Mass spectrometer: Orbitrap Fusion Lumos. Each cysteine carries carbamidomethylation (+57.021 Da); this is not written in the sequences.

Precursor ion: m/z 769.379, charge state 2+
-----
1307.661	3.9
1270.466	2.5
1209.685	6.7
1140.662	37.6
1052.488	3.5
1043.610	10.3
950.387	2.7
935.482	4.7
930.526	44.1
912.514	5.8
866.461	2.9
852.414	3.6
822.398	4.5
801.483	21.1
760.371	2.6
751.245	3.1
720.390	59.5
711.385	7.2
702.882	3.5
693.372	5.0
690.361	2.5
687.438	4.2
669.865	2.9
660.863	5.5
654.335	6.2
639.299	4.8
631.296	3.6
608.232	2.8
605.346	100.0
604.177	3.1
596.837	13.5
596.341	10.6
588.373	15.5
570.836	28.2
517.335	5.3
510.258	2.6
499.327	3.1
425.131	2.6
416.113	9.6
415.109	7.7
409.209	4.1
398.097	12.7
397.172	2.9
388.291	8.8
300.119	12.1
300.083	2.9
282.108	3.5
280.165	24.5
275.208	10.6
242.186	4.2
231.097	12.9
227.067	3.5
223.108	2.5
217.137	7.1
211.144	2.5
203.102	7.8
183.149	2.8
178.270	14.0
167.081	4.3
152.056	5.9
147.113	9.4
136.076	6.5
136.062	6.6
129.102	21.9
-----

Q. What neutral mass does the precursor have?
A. 1536.743 Da, from (m/z − 1.00728) × 2.

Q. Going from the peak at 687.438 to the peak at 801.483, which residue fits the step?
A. The gap is 114.045, which matches asparagine (N), residue mass 114.043.

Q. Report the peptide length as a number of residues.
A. Residue count: 13.

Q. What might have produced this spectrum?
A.
* TES(ph)PLENVAELKK (confidence 99%)

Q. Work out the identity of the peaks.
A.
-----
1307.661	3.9 y11
1270.466	2.5 none
1209.685	6.7 y11-H3PO4
1140.662	37.6 y10
1052.488	3.5 b10-H3PO4
1043.610	10.3 y9
950.387	2.7 b8
935.482	4.7 none
930.526	44.1 y8
912.514	5.8 y8-H2O
866.461	2.9 none
852.414	3.6 b8-H3PO4
822.398	4.5 none
801.483	21.1 y7
760.371	2.6 p-H2O(2+)
751.245	3.1 none
720.390	59.5 p-H3PO4(2+)
711.385	7.2 none
702.882	3.5 none
693.372	5.0 none
690.361	2.5 none
687.438	4.2 y6
669.865	2.9 y12-H3PO4(2+)
660.863	5.5 none
654.335	6.2 y11(2+)
639.299	4.8 b6-H3PO4
631.296	3.6 none
608.232	2.8 b5
605.346	100.0 y11-H3PO4(2+)
604.177	3.1 none
596.837	13.5 none
596.341	10.6 none
588.373	15.5 y5
570.836	28.2 y10(2+)
517.335	5.3 y4
510.258	2.6 b5-H3PO4
499.327	3.1 y4-H2O
425.131	2.6 none
416.113	9.6 none
415.109	7.7 none
409.209	4.1 none
398.097	12.7 b3
397.172	2.9 b4-H3PO4
388.291	8.8 y3
300.119	12.1 b3-H3PO4
300.083	2.9 none
282.108	3.5 none
280.165	24.5 none
275.208	10.6 y2
242.186	4.2 int LK
231.097	12.9 b2
227.067	3.5 none
223.108	2.5 none
217.137	7.1 none
211.144	2.5 int PL
203.102	7.8 a2
183.149	2.8 int PL-CO
178.270	14.0 none
167.081	4.3 none
152.056	5.9 none
147.113	9.4 y1
136.076	6.5 none
136.062	6.6 none
129.102	21.9 y1-H2O
-----

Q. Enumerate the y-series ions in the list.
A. y1, y2, y3, y4, y5, y6, y7, y8, y9, y10 and y11.

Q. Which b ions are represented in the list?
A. b2, b3, b5 and b8.